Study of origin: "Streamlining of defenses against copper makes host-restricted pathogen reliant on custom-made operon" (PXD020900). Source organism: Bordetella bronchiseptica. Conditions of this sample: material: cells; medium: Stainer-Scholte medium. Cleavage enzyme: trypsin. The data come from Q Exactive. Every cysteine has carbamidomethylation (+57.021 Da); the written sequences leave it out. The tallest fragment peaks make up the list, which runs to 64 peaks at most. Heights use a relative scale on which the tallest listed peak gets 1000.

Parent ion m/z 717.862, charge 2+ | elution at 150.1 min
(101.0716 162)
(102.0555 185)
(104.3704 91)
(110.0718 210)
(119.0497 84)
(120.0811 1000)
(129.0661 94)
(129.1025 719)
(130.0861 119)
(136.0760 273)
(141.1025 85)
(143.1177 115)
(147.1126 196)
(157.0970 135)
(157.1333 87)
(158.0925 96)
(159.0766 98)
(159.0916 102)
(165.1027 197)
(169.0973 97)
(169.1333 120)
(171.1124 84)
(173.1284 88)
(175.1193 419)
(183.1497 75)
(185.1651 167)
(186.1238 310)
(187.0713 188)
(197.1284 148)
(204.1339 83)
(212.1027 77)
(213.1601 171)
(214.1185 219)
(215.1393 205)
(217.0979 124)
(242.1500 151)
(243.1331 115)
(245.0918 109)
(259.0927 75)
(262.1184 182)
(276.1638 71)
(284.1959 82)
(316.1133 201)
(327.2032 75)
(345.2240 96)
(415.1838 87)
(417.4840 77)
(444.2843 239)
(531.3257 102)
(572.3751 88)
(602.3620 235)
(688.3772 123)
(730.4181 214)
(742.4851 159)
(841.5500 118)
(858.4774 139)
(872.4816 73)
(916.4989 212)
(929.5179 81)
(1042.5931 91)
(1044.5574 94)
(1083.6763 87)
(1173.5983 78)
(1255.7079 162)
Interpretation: FNEQWQASVGLR
Estimated confidence: 99%
Chemical formula: C64H95N19O19
Theoretical neutral mass: 1433.7052 Da
Share of listed intensity explained: 32%
Bond coverage: 8 of 11
From protein: TonB-dependent receptor bfrD (L490_3605, A0ABR4RKP3)
Species: Bordetella bronchiseptica
Neutral mass: 1433.709 Da
Assigned peaks: 101.0716 [imm. Q]; 102.0555 [imm. E]; 120.0811 [imm. F]; 158.0925 [y1-NH3]; 159.0916 [imm. W]; 175.1193 [y1]; 245.0918 [b2-NH3]; 262.1184 [b2]; 345.2240 [y3]; 531.3257 [y5]; 602.3620 [y6]; 730.4181 [y7]; 916.4989 [y8]; 1044.5574 [y9]; 1173.5983 [y10]